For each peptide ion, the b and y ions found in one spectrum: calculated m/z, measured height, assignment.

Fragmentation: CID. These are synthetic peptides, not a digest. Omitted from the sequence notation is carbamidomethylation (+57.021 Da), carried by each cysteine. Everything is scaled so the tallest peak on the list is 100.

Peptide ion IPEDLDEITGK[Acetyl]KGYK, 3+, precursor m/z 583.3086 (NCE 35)
[412.237, 4] [y7++]
[468.779, 4] [y8++]
[533.301, 4] [y9++]
[647.356, 4] [y11++]
[704.870, 8] [y12++]
[722.420, 2] [y6]
[769.391, 35] [y13++]
[812.367, 4] [b7]
[817.917, 100] [y14++]
[823.467, 2] [y7]

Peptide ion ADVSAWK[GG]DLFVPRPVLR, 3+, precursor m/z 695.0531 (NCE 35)
[286.140, 4] [b3]
[288.203, 1] [y2]
[320.716, 1] [y5++]
[369.243, 14] [y6++]
[373.172, 5] [b4]
[418.777, 31] [y7++]
[444.209, 7] [b5]
[484.324, 5] [y4]
[492.311, 10] [y8++]
[494.230, 1] [b8++]
[548.853, 42] [y9++]
[550.772, 6] [b9++]
[606.367, 49] [y10++]
[624.306, 6] [b10++]
[630.288, 9] [b6]
[640.425, 5] [y5]
[673.841, 12] [b11++]
[722.367, 1] [b12++]
[727.436, 47] [y11++]
[737.478, 4] [y6]
[800.418, 3] [b13++]
[820.475, 78] [y12++]
[836.547, 3] [y7]
[848.944, 3] [b14++]
[855.994, 100] [y13++]
[872.426, 8] [b7]
[898.478, 3] [b15++]
[899.510, 66] [y14++]
[949.044, 19] [y15++]
[955.020, 5] [b16++]
[987.453, 9] [b8]
[1006.557, 2] [y16++]
[1096.699, 1] [y9]
[1100.537, 2] [b9]
[1247.605, 4] [b10]
[1346.674, 2] [b11]

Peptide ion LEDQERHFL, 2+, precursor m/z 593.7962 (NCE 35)
[243.134, 7] [b2]
[279.170, 15] [y2]
[358.161, 8] [b3]
[415.219, 13] [y6++]
[416.229, 11] [y3]
[454.715, 36] [b7++]
[472.733, 45] [y7++]
[486.219, 5] [b4]
[528.249, 100] [b8++]
[537.254, 85] [y8++]
[572.330, 21] [y4]
[615.262, 4] [b5]
[701.373, 7] [y5]
[771.363, 12] [b6]
[829.432, 11] [y6]
[908.422, 37] [b7]
[944.458, 18] [y7]
[1073.501, 2] [y8]

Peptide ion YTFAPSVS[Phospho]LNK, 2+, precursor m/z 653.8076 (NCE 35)
[261.156, 7] [y2]
[265.118, 11] [b2]
[320.657, 9] [y5++]
[364.173, 6] [y6++]
[374.240, 4] [y3]
[412.187, 13] [b3]
[412.699, 16] [y7++]
[448.218, 2] [y8++]
[483.224, 42] [b4]
[521.752, 25] [y9++]
[541.238, 16] [y4]
[572.276, 4] [y10++]
[580.277, 11] [b5]
[640.307, 2] [y5]
[727.339, 8] [y6]
[766.377, 3] [b7]
[824.391, 100] [y7]
[895.428, 20] [y8]
[1042.497, 30] [y9]
[1046.459, 1] [b9]
[1143.545, 1] [y10]
[1160.502, 7] [b10]

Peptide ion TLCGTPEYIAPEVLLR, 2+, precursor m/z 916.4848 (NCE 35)
[401.287, 3] [y3]
[500.355, 2] [y4]
[533.239, 8] [b5]
[650.369, 4] [y11++]
[700.893, 1] [y12++]
[726.451, 34] [y6]
[759.334, 2] [b7]
[797.488, 33] [y7]
[809.419, 21] [y14++]
[910.572, 9] [y8]
[1035.482, 10] [b9]
[1073.635, 7] [y9]
[1106.519, 12] [b10]
[1202.678, 2] [y10]
[1299.731, 100] [y11]
[1400.778, 3] [y12]
[1431.682, 2] [b13]
[1457.800, 8] [y13]
[1617.830, 1] [y14]
[1657.851, 1] [b15]